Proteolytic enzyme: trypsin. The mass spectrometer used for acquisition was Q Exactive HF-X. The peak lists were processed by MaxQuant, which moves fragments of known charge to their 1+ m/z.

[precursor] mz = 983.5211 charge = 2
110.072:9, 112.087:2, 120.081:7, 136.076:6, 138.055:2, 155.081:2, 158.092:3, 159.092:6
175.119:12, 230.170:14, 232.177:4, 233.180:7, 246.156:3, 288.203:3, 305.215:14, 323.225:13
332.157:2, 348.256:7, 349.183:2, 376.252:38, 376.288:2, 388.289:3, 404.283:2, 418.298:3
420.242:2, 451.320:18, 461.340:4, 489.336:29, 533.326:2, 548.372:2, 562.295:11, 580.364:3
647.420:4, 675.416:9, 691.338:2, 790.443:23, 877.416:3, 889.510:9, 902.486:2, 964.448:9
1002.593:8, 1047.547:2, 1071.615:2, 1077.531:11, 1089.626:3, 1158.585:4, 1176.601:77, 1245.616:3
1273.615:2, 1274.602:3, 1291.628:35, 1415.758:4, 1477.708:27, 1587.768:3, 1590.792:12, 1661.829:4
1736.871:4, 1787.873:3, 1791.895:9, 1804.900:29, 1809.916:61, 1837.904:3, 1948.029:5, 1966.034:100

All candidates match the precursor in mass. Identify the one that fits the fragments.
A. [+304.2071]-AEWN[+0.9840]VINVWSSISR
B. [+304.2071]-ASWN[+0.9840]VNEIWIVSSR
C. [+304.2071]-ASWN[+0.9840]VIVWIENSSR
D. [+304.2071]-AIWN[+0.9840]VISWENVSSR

D ([+304.2071]-AIWN[+0.9840]VISWENVSSR). Count the b and y ions that match: 4 for A, 5 for B, 5 for C and 18 for D.

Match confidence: firm
Fragment annotation: 175.12 -> y1, 349.18 -> y3, 562.30 -> y5, 691.34 -> y6, 877.42 -> y7, 964.45 -> y8, 1077.53 -> y9, 1176.60 -> y10, 1291.63 -> y11, 1477.71 -> y12, 1590.79 -> y13, 376.25 -> b1, 489.34 -> b2, 675.42 -> b3, 790.44 -> b4, 889.51 -> b5, 1002.59 -> b6, 1089.63 -> b7, 158.09 -> y1-NH3, 332.16 -> y3-NH3, 1158.59 -> y10-H2O, 1273.62 -> y11-H2O, 1274.60 -> y11-NH3, 1071.62 -> b7-H2O, 348.26 -> a1, 461.34 -> a2, 647.42 -> a3, 1966.03 -> precursor, 112.09 -> imm(R-NH3), 159.09 -> imm(W), 305.22 -> cleaved tag